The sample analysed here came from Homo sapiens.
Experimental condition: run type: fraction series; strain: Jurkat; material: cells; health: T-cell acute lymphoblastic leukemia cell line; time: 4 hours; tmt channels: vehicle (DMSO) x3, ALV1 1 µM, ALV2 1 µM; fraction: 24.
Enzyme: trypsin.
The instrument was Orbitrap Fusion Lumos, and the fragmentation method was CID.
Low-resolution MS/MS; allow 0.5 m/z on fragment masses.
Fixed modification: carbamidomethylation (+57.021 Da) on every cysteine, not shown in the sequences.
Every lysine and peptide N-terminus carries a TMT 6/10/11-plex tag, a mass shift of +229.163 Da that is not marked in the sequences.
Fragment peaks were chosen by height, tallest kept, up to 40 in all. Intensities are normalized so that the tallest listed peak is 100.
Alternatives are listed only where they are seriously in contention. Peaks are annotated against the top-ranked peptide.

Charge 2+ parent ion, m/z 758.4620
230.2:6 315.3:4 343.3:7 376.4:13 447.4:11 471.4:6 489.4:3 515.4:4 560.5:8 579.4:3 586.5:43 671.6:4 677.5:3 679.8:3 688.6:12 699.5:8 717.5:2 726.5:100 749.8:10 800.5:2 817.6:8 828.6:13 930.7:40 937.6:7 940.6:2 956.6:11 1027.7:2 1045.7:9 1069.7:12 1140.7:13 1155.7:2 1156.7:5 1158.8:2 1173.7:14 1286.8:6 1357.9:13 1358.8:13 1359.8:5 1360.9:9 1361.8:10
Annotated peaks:
315.3: a1
343.3: b1
376.4: y1
447.4: y2
471.4: b2
560.5: y3
586.5: b3
688.6: y4
699.5: b4
749.8: precursor-H2O^2
817.6: y5
828.6: b5
930.7: y6
956.6: b6
1027.7: y7-H2O
1045.7: y7
1069.7: b7
1140.7: b8
1155.7: y8-H2O
1156.7: y8-NH3
1173.7: y8
ID: IQDLEQLAK (99%)
Calculated monoisotopic mass: 1514.9074 Da | Error: +1.4 ppm | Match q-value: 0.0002 | Organism: Homo sapiens